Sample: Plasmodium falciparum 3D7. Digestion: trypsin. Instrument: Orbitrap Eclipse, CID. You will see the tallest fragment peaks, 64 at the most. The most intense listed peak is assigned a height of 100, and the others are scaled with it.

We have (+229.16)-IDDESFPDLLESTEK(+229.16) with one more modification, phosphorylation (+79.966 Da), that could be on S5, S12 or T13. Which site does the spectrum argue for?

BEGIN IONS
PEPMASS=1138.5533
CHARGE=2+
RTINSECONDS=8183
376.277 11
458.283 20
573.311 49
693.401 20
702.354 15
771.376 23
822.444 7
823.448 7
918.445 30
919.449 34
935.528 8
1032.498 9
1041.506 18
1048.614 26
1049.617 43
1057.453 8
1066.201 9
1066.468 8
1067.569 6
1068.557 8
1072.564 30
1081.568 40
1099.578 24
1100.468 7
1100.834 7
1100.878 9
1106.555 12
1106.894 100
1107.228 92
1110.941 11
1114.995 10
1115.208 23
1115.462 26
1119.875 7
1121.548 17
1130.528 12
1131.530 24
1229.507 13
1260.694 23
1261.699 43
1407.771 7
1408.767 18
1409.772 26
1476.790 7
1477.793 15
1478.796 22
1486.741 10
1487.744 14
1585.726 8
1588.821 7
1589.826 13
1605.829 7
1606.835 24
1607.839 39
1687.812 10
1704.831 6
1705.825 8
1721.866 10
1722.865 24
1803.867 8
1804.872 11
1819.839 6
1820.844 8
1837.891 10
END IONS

Putting the modification on S5 matches y4 at 693.401, y7 at 1048.614 and y9 at 1260.694; putting it on S12 does not. Looking at y4 at 693.401, y7 at 1048.614 and y9 at 1260.694, the match is with S5, not with T13. Localized to S5: (+229.16)-IDDES(+79.97)FPDLLESTEK(+229.16).

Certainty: 0.99
Fragment ions: 376.28 y1, 458.28 b2, 573.31 b3, 693.40 y4, 702.35 b4, 771.38 b5-H3PO4, 822.44 y5, 823.45 y5 M+1, 918.45 b6-H3PO4, 919.45 b6-H3PO4 M+1, 935.53 y6, 1048.61 y7, 1130.53 b8-H3PO4, 1260.69 y9, 1407.77 y10, 1476.79 y11-H3PO4, 1605.83 y12-H3PO4